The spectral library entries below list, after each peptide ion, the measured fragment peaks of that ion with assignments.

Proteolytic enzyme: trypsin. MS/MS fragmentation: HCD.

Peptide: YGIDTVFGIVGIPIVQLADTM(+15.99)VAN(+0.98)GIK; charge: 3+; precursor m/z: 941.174
m/z 130.0863 | abundance 10 | ion y1-NH3
m/z 147.1124 | abundance 11 | ion y1
m/z 158.2218 | abundance 6
m/z 178.2478 | abundance 28
m/z 183.1487 | abundance 37 | ion int(IP-CO)
m/z 211.1435 | abundance 68 | ion int(IP)
m/z 221.2609 | abundance 9
m/z 225.2859 | abundance 7
m/z 228.1345 | abundance 22 | ion int(VQ)
m/z 310.1745 | abundance 7
m/z 310.2125 | abundance 29 | ion int(PIV)
m/z 317.2181 | abundance 28 | ion y3
m/z 432.2450 | abundance 61 | ion y4
m/z 438.2707 | abundance 53 | ion int(PIVQ)
m/z 449.2009 | abundance 19 | ion b4
m/z 480.1300 | abundance 9
m/z 480.3180 | abundance 12
m/z 483.3621 | abundance 8
m/z 503.2813 | abundance 35 | ion y5
m/z 506.2213 | abundance 8
m/z 536.2262 | abundance 8
m/z 550.2542 | abundance 9 | ion b5
m/z 551.3549 | abundance 15 | ion int(PIVQL)
m/z 602.3528 | abundance 27 | ion y6
m/z 631.3148 | abundance 15 | ion b6-H2O
m/z 649.3177 | abundance 10 | ion b6
m/z 721.4055 | abundance 11
m/z 737.4246 | abundance 11
m/z 750.4036 | abundance 10
m/z 786.4304 | abundance 13 | ion y8-CH4SO
m/z 793.9302 | abundance 17 | ion y15^2+
m/z 794.4297 | abundance 25 | ion y15^2+ M+1
m/z 835.3936 | abundance 12 | ion b8-H2O
m/z 850.4343 | abundance 32 | ion y8
m/z 853.4119 | abundance 27 | ion b8
m/z 901.4642 | abundance 25 | ion y9-CH4SO
m/z 938.4875 | abundance 10
m/z 948.4811 | abundance 14 | ion b9-H2O
m/z 965.4583 | abundance 52 | ion y9
m/z 966.4741 | abundance 53
m/z 972.5015 | abundance 42 | ion y10-CH4SO
m/z 1018.4886 | abundance 14 | ion y10-H2O
m/z 1036.4980 | abundance 100 | ion y10
m/z 1038.4982 | abundance 12
m/z 1065.5704 | abundance 18 | ion b10
m/z 1067.5845 | abundance 10
m/z 1085.5823 | abundance 26 | ion y11-CH4SO
m/z 1104.5753 | abundance 15 | ion b11-H2O
m/z 1105.5802 | abundance 16 | ion b11-H2O M+1
m/z 1107.0747 | abundance 12
m/z 1122.5845 | abundance 55 | ion b11
m/z 1149.5824 | abundance 46 | ion y11
m/z 1196.6384 | abundance 16
m/z 1213.6224 | abundance 11
m/z 1217.6555 | abundance 22 | ion b12-H2O
m/z 1235.6665 | abundance 47 | ion b12
m/z 1245.6432 | abundance 10
m/z 1260.6061 | abundance 20 | ion y12-NH3
m/z 1277.6494 | abundance 26 | ion y12
m/z 1376.7253 | abundance 13 | ion y13
m/z 1522.8263 | abundance 16
m/z 1586.8464 | abundance 15 | ion y15
m/z 1587.8361 | abundance 33
m/z 1588.8074 | abundance 11
Reliability: 99%